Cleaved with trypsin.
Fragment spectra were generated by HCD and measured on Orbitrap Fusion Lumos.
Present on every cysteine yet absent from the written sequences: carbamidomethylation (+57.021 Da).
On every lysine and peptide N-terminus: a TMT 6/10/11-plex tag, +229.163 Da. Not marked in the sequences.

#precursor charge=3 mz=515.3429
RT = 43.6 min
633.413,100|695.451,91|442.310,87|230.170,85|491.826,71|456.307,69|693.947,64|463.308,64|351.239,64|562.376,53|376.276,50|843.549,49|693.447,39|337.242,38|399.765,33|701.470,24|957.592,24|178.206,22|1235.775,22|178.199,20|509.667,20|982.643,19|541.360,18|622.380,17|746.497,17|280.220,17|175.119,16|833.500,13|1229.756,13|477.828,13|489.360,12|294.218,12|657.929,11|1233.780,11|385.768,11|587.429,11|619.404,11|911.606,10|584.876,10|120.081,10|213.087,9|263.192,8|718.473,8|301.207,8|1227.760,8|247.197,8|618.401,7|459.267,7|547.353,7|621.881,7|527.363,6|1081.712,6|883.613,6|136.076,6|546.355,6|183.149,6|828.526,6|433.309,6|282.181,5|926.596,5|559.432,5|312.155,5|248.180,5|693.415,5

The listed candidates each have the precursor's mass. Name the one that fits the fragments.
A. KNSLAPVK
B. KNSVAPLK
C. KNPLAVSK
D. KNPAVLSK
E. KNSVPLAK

Candidate C, KNPLAVSK.

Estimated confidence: 99%
Ions assigned:
230.170  cleaved tag
282.181  PLA internal
294.218  b1^2
351.239  b2^2
376.276  y1
399.765  b3^2
456.307  b4^2
463.308  y2
491.826  b5^2
509.667  p-17^3
541.360  b6^2
559.432  a1
562.376  y3
584.876  b7^2
587.429  b1
633.413  y4
701.470  b2
746.497  y5
843.549  y6
883.613  a4
911.606  b4
957.592  y7
982.643  b5
1081.712  b6